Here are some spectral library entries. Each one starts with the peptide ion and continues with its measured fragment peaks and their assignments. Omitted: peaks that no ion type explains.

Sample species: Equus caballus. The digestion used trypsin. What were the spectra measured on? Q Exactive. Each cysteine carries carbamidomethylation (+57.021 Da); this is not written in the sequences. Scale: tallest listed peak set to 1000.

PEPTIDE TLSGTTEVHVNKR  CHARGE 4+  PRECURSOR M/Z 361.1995
1122.5989  37 [y10-H2O]
982.5430  75 [y8]
881.4923  51 [y7]
863.4847  108 [y7-H2O]
752.4529  249 [y6]
653.3845  743 [y5]
636.3573  28 [y5-NH3]
516.3257  427 [y4]
499.2985  43 [y4-NH3]
441.2519  59 [y7^2]
417.2570  285 [y3]
400.2310  74 [y3-NH3]
366.1780  51 [int. EVH]
348.1673  55 [int. EVH-H2O]
341.1832  37 [b4-H2O]
318.6830  33 [y5-NH3^2]
303.2140  75 [y2]
246.1085  35 [int. SGT]
237.1347  186 [int. VH]
231.0978  120 [int. TE]
228.0979  47 [int. SGT-H2O]
215.1392  130 [b2]
213.0869  33 [int. TE-H2O]
209.1399  130 [int. VH-CO]
203.1028  86 [int. TT]
201.1233  114 [int. LS]
187.1443  1000 [a2]
185.0923  89 [int. TT-H2O]
183.1133  55 [int. LS-H2O]
175.1191  346 [y1]
173.1287  93 [int. LS-CO]
159.0765  67 [int. GT]
158.0923  41 [y1-NH3]
145.0609  131 [int. SG]
141.0658  36 [int. GT-H2O]
131.0815  41 [int. GT-CO]
117.0663  128 [int. SG-CO]
112.0871  31 [imm. R-NH3]
110.0717  648 [imm. H]
102.0555  103 [imm. E]
Posterior probability: 99%

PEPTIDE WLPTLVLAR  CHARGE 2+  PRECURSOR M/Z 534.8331
769.4930  1000 [y7]
751.4832  74 [y7-H2O]
672.4404  408 [y6]
571.3923  358 [y5]
458.3090  201 [y4]
411.2596  93 [int. PTLV]
385.2502  132 [y7^2]
359.2393  142 [y3]
342.2137  87 [y3-NH3]
312.1917  151 [int. LPT]
300.1707  61 [b2]
294.1812  174 [int. LPT-H2O]
272.1757  667 [a2]
199.1077  216 [int. PT]
181.0971  153 [int. PT-H2O]
175.1190  437 [y1]
171.1126  258 [int. PT-CO]
159.0917  331 [imm. W]
158.0923  64 [y1-NH3]
112.0872  41 [imm. R-NH3]
Posterior probability: 99%